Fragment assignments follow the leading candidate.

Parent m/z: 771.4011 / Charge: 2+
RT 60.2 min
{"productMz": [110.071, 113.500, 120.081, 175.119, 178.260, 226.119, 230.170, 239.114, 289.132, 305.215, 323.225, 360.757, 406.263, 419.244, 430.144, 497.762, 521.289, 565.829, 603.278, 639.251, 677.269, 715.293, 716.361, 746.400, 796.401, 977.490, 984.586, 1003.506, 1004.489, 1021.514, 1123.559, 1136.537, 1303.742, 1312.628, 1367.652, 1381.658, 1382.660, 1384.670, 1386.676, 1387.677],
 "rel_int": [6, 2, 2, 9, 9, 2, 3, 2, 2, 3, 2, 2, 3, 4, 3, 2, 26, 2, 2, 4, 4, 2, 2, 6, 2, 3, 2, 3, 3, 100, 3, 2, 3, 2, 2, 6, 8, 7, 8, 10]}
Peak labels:
175.119  y1+ +R
419.244  y3+ +LM
796.401  y6+ +FTE
1021.514  y8+ +PQ
1136.537  y9+ +D
406.263  b1+ +[TMTpro]-T
521.289  b2+ +D
746.400  b4+ +PQ
1123.559  b7+ +FTE
289.132  y2-NH3+
1003.506  y8-H2O+
1004.489  y8-NH3+
977.490  b6-NH3+
226.119  int PQ
603.278  int PQFTE
716.361  int PQFTEL
120.081  imm(F)
305.215  whole tag
Top candidate: [TMTpro]-TDPQFTELMR (high, 99%)
Modified residues: a TMTpro tag on the N-terminus; Molecular formula: C61[13C]7H109N15[15N]2O21S; Intensity explained: 66%; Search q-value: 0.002; Stretches of unproven order: P3-Q4, F5-E7, L8-M9

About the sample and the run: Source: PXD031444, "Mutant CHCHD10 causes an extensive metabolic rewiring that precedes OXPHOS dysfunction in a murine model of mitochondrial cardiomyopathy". The sample was sourced from Mus musculus. Protease used: trypsin. Fragmentation: HCD; instrument: Orbitrap Fusion Lumos.